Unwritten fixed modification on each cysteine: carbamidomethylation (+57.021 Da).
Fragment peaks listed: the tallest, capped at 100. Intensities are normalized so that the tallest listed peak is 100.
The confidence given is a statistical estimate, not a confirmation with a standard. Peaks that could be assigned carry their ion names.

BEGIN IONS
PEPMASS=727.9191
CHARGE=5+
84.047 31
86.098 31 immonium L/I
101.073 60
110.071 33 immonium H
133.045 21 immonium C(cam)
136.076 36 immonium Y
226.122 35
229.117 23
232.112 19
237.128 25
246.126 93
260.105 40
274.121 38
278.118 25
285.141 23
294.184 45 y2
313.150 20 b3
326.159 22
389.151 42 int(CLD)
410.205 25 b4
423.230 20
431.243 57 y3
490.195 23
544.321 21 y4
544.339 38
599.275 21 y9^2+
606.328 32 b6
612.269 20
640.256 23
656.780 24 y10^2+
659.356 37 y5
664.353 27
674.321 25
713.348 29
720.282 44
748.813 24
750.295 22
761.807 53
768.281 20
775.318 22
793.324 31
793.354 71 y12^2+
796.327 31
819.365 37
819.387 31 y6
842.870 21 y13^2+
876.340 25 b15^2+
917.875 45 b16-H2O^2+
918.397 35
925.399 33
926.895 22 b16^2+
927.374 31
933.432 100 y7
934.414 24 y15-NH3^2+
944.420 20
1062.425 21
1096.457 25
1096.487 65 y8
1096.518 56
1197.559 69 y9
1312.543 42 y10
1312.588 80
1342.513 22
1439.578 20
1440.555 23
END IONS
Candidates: {"SPQPPVEEEDEHFDDTVVCLDTYNCDLHFK": "99%"}
Modified residues: only the fixed ones | Formula: C157H227N39O57S2 | Theoretical neutral mass: 3634.5504 Da | Error: +2.4 ppm | Species: Homo sapiens

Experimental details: The sample under study is from Homo sapiens. Experimental condition: strain: 585A1 induced pluripotent stem cell line; material: cells. Digestion of the proteins employed trypsin. Instrument for these spectra: TripleTOF 5600.